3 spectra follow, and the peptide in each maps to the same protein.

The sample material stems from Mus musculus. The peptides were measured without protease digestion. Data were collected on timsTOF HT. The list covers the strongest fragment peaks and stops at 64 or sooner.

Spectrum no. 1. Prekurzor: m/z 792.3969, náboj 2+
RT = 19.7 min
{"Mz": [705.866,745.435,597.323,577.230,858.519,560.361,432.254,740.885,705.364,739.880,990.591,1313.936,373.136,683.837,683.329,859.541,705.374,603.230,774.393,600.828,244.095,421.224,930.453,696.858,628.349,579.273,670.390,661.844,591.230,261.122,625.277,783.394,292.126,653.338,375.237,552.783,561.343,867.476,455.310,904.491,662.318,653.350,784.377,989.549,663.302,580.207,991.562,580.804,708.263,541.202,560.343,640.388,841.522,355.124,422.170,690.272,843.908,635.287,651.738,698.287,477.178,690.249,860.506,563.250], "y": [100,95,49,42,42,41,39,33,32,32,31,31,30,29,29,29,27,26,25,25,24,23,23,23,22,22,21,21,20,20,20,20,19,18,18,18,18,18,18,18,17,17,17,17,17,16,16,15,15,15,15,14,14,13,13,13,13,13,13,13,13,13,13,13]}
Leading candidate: SSSEGFMLGQKGRLS (prob. 0.99)
Peak identities: 244.095 is b3-H2O+ | 373.136 is b4-H2O+ | 375.237 is y3+ | 432.254 is y4+ | 455.310 is int. KGRL | 560.343 is y5+ | 577.230 is b6-H2O+ | 597.323 is y11++ | 653.338 is y12-NH3++ | 661.844 is y12++ | 670.390 is y6-H2O+ | 683.329 is b13++ | 696.858 is y13-NH3++ | 705.364 is y13++ | 708.263 is b7-H2O+ | 739.880 is b14++ | 745.435 is y7+ | 783.394 is parent-H2O++ | 858.519 is y8+ | 989.549 is y9+

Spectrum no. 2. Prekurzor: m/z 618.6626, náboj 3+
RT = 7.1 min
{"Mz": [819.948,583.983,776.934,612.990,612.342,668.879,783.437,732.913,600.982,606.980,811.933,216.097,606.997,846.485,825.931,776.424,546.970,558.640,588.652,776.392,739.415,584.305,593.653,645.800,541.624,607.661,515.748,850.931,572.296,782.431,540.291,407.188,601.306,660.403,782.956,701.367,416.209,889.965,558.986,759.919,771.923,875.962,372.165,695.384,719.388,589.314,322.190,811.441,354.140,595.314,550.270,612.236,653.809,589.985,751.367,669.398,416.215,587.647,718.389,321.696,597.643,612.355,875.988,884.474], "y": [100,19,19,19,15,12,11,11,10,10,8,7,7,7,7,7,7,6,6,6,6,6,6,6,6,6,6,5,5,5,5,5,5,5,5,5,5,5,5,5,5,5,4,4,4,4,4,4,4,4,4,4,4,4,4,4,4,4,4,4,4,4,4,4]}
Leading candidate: SQSSQLKSYGQQKSLKG (prob. 0.99)
Peak identities: 216.097 is b2+ | 321.696 is y6-H2O++ | 322.190 is y6-NH3++ | 416.215 is int. SSQL | 612.342 is y11++ | 612.990 is parent-NH3+++ | 660.403 is y6+ | 668.879 is y12++ | 732.913 is y13++ | 776.424 is y14++ | 811.441 is y15-NH3++ | 819.948 is y15++ | 825.931 is b15++ | 889.965 is b16++

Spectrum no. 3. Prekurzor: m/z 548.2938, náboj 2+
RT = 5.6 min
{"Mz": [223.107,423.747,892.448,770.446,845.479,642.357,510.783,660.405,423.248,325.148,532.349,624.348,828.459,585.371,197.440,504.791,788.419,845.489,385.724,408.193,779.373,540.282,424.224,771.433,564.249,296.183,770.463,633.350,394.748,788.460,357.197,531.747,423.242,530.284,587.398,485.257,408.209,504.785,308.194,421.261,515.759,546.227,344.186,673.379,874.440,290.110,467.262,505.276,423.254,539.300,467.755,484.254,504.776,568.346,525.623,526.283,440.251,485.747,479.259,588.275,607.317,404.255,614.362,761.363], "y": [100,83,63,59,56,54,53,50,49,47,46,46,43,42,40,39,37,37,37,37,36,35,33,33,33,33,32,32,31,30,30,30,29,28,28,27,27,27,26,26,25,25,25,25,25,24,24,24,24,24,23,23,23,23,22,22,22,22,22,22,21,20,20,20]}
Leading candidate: SYGQQKSLKG (prob. 0.99)
Peak identities: 223.107 is a2+ | 290.110 is b3-H2O+ | 385.724 is y7-H2O++ | 404.255 is y4+ | 423.248 is y8++ | 504.776 is y9++ | 505.276 is y9++ M+1 | 510.783 is b9++ | 532.349 is y5+ | 539.300 is parent-H2O++ | 546.227 is b5-H2O+ | 564.249 is b5+ | 660.405 is y6+ | 761.363 is b7-H2O+ | 770.446 is y7-H2O+ | 771.433 is y7-NH3+ | 779.373 is b7+ | 788.460 is y7+ | 828.459 is y8-NH3+ | 845.479 is y8+ | 874.440 is b8-H2O+ | 892.448 is b8+

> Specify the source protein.
Svs2 protein (Semg1, Q3B802).

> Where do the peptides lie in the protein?
SSSEGFMLGQKGRLS (34-48), SQSSQLKSYGQQKSLKG (259-275), SYGQQKSLKG (266-275).

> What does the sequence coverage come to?
8% of the sequence (32 out of 409 residues).